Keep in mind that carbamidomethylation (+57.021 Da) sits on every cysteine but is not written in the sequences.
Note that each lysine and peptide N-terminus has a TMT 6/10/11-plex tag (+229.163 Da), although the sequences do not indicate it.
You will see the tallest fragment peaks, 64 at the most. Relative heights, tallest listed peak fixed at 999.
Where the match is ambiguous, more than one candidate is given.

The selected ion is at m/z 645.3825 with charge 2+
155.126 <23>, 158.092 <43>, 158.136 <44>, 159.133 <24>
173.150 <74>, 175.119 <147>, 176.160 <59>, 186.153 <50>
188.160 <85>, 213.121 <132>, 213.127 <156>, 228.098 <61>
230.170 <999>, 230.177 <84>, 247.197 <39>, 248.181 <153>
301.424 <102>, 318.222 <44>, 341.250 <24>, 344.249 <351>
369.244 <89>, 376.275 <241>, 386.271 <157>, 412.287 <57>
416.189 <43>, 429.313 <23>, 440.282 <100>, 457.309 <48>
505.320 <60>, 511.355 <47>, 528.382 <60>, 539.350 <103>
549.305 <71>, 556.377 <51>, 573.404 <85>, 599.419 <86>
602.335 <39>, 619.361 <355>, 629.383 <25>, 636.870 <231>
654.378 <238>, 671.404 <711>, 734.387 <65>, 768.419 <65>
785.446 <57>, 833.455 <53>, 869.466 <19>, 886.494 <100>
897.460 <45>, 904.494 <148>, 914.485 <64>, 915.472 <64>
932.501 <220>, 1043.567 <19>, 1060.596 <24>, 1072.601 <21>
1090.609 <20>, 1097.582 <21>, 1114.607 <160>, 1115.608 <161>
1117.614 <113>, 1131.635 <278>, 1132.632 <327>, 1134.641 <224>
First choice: RAVDNEK, 99%
Modified residues: only the fixed ones | Chemical formula: C49[13C]8H98N14[15N]2O17 | From protein: Serine incorporator 3 (Serinc3, Q9QZI9) | Protein's organism: Mus musculus | Measured neutral mass: 1288.750 Da
Fragment matches: 230.170 whole tag; 671.404 b4; 619.361 y3; 376.275 y1; 654.378 b4-17; 636.870 p-17(2+); 386.271 b1; 904.494 y6; 539.350 b3-17; 886.494 a6; 440.282 b2-17; 768.419 b5-17; 734.387 y4; 914.485 b6; 528.382 a3; 505.320 y2; 785.446 b5; 833.455 y5; 556.377 b3; 457.309 b2; 897.460 b6-17; 602.335 y3-17; 429.313 a2

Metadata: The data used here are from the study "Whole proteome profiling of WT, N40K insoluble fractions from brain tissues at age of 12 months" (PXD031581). Organism(s): Mus musculus. Conditions of this sample: run type: fraction series; material: hippocampus; time: 12 months of age; extract: RIPA-insoluble fraction (8 M urea, 2% SDS); tmt mix: wild type and N40K transgenic; fraction: 33. The digesting enzyme was trypsin. Recorded with HCD fragmentation (instrument: Q Exactive HF).